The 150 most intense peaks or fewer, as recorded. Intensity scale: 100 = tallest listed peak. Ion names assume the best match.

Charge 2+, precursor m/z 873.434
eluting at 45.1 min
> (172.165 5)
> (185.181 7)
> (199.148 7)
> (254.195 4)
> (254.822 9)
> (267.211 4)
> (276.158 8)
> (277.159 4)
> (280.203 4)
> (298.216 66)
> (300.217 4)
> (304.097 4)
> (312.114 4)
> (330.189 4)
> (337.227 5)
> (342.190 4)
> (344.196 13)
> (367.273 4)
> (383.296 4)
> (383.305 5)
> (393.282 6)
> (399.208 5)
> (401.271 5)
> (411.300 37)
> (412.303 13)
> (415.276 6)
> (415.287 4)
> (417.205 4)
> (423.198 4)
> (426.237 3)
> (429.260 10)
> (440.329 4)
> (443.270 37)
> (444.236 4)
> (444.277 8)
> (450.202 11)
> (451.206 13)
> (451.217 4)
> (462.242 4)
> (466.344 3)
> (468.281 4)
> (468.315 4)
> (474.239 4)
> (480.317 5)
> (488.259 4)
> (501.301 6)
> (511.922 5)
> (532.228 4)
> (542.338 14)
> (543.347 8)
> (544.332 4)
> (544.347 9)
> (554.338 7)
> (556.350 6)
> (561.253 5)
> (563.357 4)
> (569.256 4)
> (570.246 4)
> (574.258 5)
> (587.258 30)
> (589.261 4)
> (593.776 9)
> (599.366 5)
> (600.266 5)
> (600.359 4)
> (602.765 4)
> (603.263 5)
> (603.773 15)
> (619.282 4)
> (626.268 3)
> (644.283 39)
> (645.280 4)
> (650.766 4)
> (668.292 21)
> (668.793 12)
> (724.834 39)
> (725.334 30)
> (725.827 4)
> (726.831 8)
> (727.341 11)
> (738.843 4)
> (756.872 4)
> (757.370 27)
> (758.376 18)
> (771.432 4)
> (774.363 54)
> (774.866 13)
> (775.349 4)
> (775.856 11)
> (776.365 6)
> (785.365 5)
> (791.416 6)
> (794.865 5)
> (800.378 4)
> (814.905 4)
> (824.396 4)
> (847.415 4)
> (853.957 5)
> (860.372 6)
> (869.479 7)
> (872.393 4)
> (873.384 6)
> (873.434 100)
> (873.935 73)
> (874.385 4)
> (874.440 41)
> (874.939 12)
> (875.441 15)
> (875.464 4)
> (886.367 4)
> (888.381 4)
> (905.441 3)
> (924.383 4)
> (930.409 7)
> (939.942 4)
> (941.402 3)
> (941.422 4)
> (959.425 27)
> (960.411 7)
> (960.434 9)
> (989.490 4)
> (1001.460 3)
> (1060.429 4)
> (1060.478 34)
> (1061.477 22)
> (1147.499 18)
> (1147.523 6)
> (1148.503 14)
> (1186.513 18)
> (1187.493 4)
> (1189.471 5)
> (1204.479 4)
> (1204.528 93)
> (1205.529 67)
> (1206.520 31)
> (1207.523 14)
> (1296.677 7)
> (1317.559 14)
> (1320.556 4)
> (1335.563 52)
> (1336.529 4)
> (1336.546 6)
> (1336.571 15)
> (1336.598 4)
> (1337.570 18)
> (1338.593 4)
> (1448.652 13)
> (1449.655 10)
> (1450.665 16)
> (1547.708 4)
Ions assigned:
m/z 873.434: parent++
m/z 1204.528: y11
m/z 873.935: parent++ isotope
m/z 1205.529: y11 isotope
m/z 298.216: b3
m/z 774.363: y14++
m/z 1335.563: y12
m/z 874.440: parent++ 2nd isotope
m/z 644.283: y5
m/z 724.834: y13++
m/z 411.300: b4
m/z 443.270: int VVLM
m/z 1060.478: y9
m/z 587.258: y4
m/z 725.334: y13++ isotope
m/z 959.425: y8
m/z 757.370: y6
m/z 1061.477: y9 isotope
m/z 668.292: y12++
m/z 758.376: y6 isotope
m/z 1337.570: y12 2nd isotope
m/z 1186.513: y11-H2O
m/z 1147.499: y10
m/z 1450.665: y13 2nd isotope
m/z 1336.571: y12 isotope
m/z 542.338: b5
m/z 1317.559: y12-H2O
m/z 1148.503: y10 isotope
m/z 412.303: b4 isotope
m/z 1448.652: y13
m/z 774.866: y14++ isotope
m/z 668.793: y12++ isotope
m/z 874.939: parent++ 3rd isotope
m/z 450.202: y3
m/z 1449.655: y13 isotope
m/z 960.434: y8 isotope
m/z 276.158: y2
m/z 444.277: int VVLM isotope
m/z 1296.677: b13
m/z 199.148: b2
m/z 393.282: b4-H2O
m/z 383.305: a4
m/z 574.258: y10++
m/z 603.263: y11++ isotope
m/z 599.366: b6
m/z 602.765: y11++
m/z 800.378: b15++
m/z 280.203: b3-H2O
m/z 645.280: y5 isotope
m/z 423.198: int DLGH
m/z 569.256: y4-H2O
m/z 1187.493: y11-NH3
m/z 1547.708: y14
m/z 814.905: y15-H2O++
m/z 989.490: b10
m/z 304.097: int C(+71.04)E
m/z 941.422: y8-H2O
m/z 312.114: int HC(+71.04)
m/z 626.268: y5-H2O
Candidate: VVVLMGSTSDLGHC(+71.04)EK (prob. 99%)
Monoisotopic mass: 1744.8488 Da; Intensity explained: 70%; Bond coverage: 13 of 15; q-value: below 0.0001; Species: Homo sapiens; Measured neutral mass: 1744.853 Da; Order not fixed by the main ion series: S9-D10

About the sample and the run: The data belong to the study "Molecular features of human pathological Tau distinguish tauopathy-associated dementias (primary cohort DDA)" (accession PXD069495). Source organism: Homo sapiens. Experimental condition: material: cerebral cortex; clinical group: Alzheimer disease; extract: sarkosyl-insoluble fraction. Proteins were subjected to digestion with trypsin. Mass spectrometer: timsTOF Pro.